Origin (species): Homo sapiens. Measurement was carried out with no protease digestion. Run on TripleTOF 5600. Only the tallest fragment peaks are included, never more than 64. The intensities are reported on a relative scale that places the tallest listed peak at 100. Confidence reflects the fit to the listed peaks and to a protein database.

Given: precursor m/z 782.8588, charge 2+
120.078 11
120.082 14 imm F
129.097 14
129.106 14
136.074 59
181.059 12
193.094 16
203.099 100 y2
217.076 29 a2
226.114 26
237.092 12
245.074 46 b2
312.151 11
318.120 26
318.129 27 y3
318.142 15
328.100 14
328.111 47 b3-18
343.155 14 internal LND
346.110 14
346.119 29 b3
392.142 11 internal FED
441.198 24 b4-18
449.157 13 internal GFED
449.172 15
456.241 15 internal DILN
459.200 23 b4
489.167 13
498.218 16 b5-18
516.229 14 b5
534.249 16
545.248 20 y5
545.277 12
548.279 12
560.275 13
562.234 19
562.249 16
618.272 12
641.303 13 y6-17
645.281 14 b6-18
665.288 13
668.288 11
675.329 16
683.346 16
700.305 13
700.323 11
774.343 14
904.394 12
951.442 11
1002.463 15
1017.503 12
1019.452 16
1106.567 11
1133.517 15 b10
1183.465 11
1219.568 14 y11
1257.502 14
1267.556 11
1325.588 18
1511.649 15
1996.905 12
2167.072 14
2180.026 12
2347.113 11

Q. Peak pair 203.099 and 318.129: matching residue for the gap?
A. The observed gap, 115.030, agrees with the residue mass of aspartate (D), 115.027.

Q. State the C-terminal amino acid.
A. Serine (S)

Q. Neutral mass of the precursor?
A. Evaluating 2 × (m/z − 1.00728) gives 1563.703 Da.

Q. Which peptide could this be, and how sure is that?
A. DETIGFEDILNDPS
Estimated confidence: 0.99

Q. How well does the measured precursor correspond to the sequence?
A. Since the calculated m/z is 782.8543, the error works out to +5.7 ppm.

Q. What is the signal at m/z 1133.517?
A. The m/z 1133.517 peak is b10, meaning the first 10 residues (DETIGFEDIL), charge 1+.

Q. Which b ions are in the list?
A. b2, b3, b4, b5 and b10.